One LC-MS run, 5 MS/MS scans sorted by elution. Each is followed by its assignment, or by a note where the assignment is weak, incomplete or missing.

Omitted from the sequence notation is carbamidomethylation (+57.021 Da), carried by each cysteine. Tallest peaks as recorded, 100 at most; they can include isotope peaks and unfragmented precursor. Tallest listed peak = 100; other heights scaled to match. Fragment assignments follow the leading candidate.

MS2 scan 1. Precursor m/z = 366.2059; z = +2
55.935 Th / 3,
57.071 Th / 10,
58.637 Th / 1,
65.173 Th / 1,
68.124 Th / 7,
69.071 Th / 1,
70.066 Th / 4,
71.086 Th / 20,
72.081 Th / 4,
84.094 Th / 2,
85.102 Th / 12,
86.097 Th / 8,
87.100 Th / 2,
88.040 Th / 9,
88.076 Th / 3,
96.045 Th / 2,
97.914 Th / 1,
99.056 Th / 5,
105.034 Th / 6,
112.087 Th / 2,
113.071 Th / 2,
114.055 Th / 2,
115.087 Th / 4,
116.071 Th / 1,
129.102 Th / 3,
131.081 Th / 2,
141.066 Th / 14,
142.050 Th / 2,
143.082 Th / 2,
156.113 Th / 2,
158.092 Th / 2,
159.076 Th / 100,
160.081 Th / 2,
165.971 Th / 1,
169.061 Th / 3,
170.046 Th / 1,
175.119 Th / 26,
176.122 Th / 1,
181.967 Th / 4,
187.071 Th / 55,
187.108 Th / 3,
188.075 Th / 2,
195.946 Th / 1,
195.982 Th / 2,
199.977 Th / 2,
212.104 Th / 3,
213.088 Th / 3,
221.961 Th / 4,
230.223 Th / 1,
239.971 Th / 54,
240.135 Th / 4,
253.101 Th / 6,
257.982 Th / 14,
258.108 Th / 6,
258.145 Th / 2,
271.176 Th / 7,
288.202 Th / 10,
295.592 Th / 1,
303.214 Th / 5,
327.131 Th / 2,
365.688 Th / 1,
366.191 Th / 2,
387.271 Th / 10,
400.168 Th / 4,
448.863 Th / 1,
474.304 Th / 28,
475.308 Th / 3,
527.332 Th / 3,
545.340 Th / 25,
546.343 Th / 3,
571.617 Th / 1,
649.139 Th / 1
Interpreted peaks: 159.076 is a2, 187.071 is b2, 474.304 is y4, 175.119 is y1, 545.340 is y5, 288.202 is y2, 387.271 is y3, 88.040 is a1, 86.097 is imm. L/I, 271.176 is y2-NH3, 258.108 is b3, 72.081 is imm. V, 115.087 is internal-AA-CO, 240.135 is internal-ASV-H2O, 546.343 is y5 M+1, 169.061 is b2-H2O, 475.308 is y4 M+1, 187.108 is internal-SV, 527.332 is y5-H2O, 327.131 is b4-H2O, 258.145 is internal-ASV, 143.082 is internal-AA, 158.092 is y1-NH3, 112.087 is imm. R-NH3, 87.100 is imm. L/I M+1, 188.075 is b2 M+1, 160.081 is a2 M+1, 176.122 is y1 M+1
Top hit: DAASVLR
Reliability: likely, 80%

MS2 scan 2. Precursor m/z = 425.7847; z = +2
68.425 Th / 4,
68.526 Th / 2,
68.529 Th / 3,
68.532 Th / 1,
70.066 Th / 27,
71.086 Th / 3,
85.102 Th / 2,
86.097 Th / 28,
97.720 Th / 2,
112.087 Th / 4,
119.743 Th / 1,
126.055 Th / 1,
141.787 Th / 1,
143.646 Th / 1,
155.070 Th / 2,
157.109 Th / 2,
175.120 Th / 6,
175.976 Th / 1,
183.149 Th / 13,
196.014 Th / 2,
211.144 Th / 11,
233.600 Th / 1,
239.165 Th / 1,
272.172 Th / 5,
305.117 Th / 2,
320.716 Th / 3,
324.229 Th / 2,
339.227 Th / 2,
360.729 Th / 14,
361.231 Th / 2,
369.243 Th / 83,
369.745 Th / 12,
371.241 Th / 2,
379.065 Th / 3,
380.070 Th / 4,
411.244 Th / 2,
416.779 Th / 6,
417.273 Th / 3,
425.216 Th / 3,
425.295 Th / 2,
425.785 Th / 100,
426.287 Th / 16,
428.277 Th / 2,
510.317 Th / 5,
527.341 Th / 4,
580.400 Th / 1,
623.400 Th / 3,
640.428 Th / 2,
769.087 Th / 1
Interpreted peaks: 425.785 is p^2+, 369.243 is y6^2+, 86.097 is imm. L/I, 70.066 is imm. P, 426.287 is p^2+ M+1, 360.729 is y6-NH3^2+, 183.149 is a2, 369.745 is y6^2+ M+1, 211.144 is b2, 175.120 is y1, 416.779 is p-H2O^2+, 510.317 is y4-NH3, 272.172 is y2, 112.087 is imm. R-NH3, 527.341 is y4, 320.716 is y5^2+, 417.273 is p-NH3^2+, 623.400 is y5-NH3, 428.277 is y3, 324.229 is b3, 157.109 is y1-H2O, 411.244 is y3-NH3, 640.428 is y5, 361.231 is y6-NH3^2+ M+1
Top hit: LPLVRPR
Reliability: very likely, 95%
Elemental formula: C39H71N13O8; Cleavages seen: 6 of 6; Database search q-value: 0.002; Protein's organism: Chlamydomonas reinhardtii

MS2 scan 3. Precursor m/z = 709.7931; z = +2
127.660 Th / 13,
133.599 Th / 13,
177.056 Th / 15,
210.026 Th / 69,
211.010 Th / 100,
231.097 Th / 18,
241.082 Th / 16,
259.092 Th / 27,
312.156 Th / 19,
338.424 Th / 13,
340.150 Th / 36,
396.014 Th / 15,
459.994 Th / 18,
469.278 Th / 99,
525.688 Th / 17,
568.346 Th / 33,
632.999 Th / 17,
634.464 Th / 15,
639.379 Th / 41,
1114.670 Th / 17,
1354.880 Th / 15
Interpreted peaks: none made
Top hit: no reliable match

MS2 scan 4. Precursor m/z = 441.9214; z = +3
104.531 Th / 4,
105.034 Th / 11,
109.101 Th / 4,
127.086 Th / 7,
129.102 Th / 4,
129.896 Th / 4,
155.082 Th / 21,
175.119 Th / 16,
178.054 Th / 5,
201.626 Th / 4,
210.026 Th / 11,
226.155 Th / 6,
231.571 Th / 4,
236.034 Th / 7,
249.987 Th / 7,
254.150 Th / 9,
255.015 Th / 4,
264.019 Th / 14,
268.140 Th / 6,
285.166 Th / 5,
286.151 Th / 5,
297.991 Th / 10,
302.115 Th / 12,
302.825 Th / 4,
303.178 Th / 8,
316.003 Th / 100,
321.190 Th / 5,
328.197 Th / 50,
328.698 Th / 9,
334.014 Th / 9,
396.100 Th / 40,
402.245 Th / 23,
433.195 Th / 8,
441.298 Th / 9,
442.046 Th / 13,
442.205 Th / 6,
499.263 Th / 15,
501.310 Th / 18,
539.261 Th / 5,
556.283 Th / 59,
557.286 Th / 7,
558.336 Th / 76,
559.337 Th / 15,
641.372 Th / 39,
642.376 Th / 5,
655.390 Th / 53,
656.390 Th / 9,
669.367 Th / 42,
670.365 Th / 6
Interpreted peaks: 558.336 is y5, 556.283 is b5, 655.390 is y6, 328.197 is y6^2+, 669.367 is b6, 641.372 is a6, 402.245 is y3, 155.082 is internal-PG, 501.310 is y4, 175.119 is y1, 499.263 is b4, 559.337 is y5 M+1, 328.698 is y6^2+ M+1, 254.150 is internal-PGV, 656.390 is y6 M+1, 303.178 is y2, 557.286 is b5 M+1, 127.086 is internal-PG-CO, 268.140 is b2-NH3, 670.365 is b6 M+1, 286.151 is y2-NH3, 539.261 is b5-NH3, 285.166 is b2, 642.376 is a6 M+1, 201.626 is y3^2+
Top hit: QRVDGLPGVVQR
Reliability: near certain, 99%
Elemental formula: C56H98N20O17; Cleavages seen: 9 of 11; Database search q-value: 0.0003; Protein's organism: Chlamydomonas reinhardtii

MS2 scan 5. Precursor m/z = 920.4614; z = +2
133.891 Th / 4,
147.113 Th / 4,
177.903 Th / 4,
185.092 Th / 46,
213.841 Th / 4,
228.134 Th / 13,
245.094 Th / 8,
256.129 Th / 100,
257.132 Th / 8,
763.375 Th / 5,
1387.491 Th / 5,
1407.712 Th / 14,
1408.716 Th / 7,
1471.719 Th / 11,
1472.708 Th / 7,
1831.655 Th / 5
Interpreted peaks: 256.129 is b3, 185.092 is b2, 1407.712 is y13-CH4SO, 228.134 is a3, 1471.719 is y13, 245.094 is internal-PM(ox), 257.132 is b3 M+1, 1408.716 is y13-CH4SO M+1, 147.113 is y1
Top hit: (ac)-AAAIPM(ox)VEVHSIETGEK
Reliability: very likely, 85%
Elemental formula: C79H130N20O28S; Cleavages seen: 4 of 16; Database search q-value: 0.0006; Protein's organism: Chlamydomonas reinhardtii

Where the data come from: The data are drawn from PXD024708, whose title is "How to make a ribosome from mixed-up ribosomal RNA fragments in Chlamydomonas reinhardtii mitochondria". The sample was obtained from Chlamydomonas reinhardtii. Proteolytic enzyme: trypsin. Note that the instrument was Q Exactive.